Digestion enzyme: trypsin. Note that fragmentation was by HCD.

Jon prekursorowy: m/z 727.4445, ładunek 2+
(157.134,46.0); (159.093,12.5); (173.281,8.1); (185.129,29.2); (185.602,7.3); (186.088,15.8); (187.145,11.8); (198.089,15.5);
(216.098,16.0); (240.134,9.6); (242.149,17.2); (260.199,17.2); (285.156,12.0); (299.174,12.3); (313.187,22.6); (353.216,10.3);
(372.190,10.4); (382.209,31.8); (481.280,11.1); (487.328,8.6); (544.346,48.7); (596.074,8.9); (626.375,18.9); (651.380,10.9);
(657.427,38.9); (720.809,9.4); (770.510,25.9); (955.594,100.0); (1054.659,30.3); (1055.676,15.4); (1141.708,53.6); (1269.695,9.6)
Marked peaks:
- 260.199: y2
- 487.328: y4
- 544.346: y5
- 657.427: y6
- 770.510: y7
- 955.594: y9
- 1054.659: y10
- 1141.708: y11
- 185.129: b2
- 313.187: b3
- 626.375: y12-H2O++
- 382.209: b4-H2O
- 481.280: b5-H2O
- 157.134: a2
- 186.088: internal GQ
- 198.089: internal QS-H2O
- 216.098: internal QS
- 242.149: internal LQ
- 285.156: internal VGQ
- 299.174: internal GQI
- 372.190: internal QSVG
Sequences that fit: {"ALQSVGQIIGQVLK": "99%"}
Monoisotopic mass: 1452.8664 Da
Bond coverage: 9 of 13